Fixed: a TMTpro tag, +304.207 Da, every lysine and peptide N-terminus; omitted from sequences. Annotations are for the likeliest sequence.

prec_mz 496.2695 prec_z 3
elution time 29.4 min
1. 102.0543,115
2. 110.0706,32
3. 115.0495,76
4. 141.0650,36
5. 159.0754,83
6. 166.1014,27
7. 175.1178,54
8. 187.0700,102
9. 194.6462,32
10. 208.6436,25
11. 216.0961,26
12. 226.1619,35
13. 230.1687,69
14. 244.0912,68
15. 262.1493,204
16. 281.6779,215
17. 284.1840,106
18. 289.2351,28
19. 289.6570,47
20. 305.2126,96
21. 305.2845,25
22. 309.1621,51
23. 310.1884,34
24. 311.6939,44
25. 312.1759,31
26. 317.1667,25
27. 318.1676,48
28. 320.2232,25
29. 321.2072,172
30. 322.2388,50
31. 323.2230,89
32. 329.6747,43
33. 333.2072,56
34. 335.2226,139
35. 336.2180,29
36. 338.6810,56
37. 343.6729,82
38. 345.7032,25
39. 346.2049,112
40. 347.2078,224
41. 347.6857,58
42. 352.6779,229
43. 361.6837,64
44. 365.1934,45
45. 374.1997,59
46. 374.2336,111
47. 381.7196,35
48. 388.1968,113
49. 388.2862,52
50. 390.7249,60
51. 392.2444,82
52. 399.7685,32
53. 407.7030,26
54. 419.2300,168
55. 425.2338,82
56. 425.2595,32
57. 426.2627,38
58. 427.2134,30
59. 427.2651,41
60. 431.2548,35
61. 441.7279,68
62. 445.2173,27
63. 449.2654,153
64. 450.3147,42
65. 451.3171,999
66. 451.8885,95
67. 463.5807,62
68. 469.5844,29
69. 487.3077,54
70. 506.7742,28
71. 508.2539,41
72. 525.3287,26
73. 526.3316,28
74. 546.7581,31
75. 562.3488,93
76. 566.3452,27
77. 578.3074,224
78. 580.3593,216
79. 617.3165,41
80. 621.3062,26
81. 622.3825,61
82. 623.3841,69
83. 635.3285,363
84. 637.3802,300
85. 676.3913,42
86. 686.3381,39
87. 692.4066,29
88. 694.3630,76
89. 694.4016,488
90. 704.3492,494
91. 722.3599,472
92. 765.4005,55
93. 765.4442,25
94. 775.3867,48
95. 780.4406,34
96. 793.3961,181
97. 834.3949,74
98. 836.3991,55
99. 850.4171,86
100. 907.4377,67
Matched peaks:
* 451.3171 = y1 +K
* 226.1619 = y1²⁺
* 580.3593 = y2 +E
* 637.3802 = y3 +G
* 694.4016 = y4 +G
* 765.4442 = y5 +A
* 392.2444 = b1 +S
* 449.2654 = b2 +G
* 578.3074 = b3 +E
* 635.3285 = b4 +G
* 722.3599 = b5 +S
* 793.3961 = b6 +A
* 850.4171 = b7 +G
* 907.4377 = b8 +G
* 562.3488 = y2-H2O
* 281.6779 = y2-H2O²⁺
* 310.1884 = y3-H2O²⁺
* 676.3913 = y4-H2O
* 431.2548 = b2-H2O
* 617.3165 = b4-H2O
* 704.3492 = b5-H2O
* 775.3867 = b6-H2O
* 694.3630 = a5
* 765.4005 = a6
* 115.0495 = internal GG
* 141.0650 = internal SA-H2O
* 159.0754 = internal SA
* 187.0700 = internal GE
* 216.0961 = internal GSA
* 244.0912 = internal GEG
* 102.0543 = imm E
* 305.2126 = intact tag
Candidate sequences:
1. SGEGSAGGEK: very high, 99%
Modified residues: only the fixed ones; Chemical formula: C49[13C]14H105N13[15N]4O23; Precursor error: -3.6 ppm; Matched intensity: 57%; Backbone bonds with an ion: 9 of 9; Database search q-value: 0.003; Order not shown by the fragments: none

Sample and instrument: Sample conditions: fraction: 7. Peptides were produced with trypsin as the protease. Frag. method: HCD.